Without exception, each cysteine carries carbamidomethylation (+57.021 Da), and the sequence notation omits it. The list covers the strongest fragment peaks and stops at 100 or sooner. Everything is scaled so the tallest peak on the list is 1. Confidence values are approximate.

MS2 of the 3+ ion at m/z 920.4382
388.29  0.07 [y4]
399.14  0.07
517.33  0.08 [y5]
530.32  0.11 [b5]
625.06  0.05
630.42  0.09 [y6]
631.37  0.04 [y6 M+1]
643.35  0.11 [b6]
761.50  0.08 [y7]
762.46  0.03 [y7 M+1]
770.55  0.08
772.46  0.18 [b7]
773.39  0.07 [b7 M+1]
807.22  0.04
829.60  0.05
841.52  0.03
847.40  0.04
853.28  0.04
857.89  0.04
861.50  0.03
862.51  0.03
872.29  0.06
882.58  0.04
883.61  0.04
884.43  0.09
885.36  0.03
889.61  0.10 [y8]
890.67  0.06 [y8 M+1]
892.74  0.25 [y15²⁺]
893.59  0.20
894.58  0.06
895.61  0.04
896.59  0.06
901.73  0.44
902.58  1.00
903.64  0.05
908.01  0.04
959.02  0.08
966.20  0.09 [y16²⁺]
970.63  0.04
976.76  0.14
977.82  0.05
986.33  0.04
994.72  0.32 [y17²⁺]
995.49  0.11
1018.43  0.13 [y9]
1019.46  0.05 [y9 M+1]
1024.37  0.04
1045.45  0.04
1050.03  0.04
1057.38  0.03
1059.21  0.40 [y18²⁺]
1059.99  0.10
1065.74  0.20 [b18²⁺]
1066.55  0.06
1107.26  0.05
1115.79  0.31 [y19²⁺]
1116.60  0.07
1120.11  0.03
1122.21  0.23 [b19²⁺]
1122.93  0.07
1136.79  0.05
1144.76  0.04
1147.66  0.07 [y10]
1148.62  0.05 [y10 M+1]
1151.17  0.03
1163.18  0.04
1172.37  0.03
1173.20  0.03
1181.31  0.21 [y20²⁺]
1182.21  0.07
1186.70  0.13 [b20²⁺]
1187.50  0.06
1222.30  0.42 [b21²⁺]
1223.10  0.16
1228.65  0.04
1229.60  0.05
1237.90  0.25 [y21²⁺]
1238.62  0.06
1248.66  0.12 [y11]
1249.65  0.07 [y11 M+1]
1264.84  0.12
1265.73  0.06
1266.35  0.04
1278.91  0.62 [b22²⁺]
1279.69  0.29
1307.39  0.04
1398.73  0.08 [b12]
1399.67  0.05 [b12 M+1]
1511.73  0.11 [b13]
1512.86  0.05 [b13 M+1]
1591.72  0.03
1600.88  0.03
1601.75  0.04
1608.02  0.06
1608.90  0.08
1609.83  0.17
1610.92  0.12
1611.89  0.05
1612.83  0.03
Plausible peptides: {"DAVLMIEGFCDFLTEEQMIEALGK": 0.99}
PTMs: only the fixed ones; Matched intensity: 49%; Neutral mass: 2758.293 Da

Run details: Sample organism: Chlamydomonas reinhardtii. Experimental condition: run type: fraction series; strain: UTEX 2337 (cell wall-less); material: whole cells; extract: nuclear extract (CelLytic PN kit); method: size exclusion fractionation (BioSep-SEC-s4000), Orbitrap Fusion; fraction: 27. The proteins underwent trypsin digestion. Fragment tolerance: 0.5 m/z.